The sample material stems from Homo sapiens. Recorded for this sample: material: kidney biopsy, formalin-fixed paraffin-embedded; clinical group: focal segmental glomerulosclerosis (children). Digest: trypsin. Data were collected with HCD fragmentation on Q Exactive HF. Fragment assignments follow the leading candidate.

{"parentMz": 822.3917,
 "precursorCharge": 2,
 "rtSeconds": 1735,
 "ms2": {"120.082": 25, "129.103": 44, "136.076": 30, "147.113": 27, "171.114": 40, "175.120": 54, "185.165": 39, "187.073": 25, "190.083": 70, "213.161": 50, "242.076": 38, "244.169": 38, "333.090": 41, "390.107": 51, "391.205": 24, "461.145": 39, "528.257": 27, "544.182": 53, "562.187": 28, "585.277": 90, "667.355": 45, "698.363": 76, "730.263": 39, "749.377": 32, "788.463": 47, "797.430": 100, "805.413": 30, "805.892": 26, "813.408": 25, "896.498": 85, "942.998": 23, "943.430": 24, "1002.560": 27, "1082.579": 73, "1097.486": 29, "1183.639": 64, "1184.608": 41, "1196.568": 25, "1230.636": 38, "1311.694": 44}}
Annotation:
m/z 171.114: int LG
m/z 175.120: y1
m/z 185.165: int VL-CO
m/z 213.161: int VL
m/z 333.090: b2
m/z 390.107: b3
m/z 461.145: b4
m/z 528.257: y4
m/z 544.182: b5-H2O
m/z 562.187: b5
m/z 585.277: y5
m/z 698.363: y6
m/z 730.263: b6-H2O
m/z 797.430: y7
m/z 896.498: y8
m/z 1082.579: y9
m/z 1183.639: y10
m/z 1311.694: y12
Call: (+57.02)-DC(+57.02)GATWVVLGHSER
Estimated probability: 90%
Lower-ranked matches: -
PTMs: carbamidomethylation on the N-terminus and carbamidomethylation on C2
Molecular formula: C69H106N22O23S
Calculated monoisotopic mass: 1642.7522 Da
Share of listed intensity explained: 58%
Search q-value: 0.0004
From protein: Triosephosphate isomerase (TPI1, P60174)
Location: 86-99
Measured neutral mass: 1642.769 Da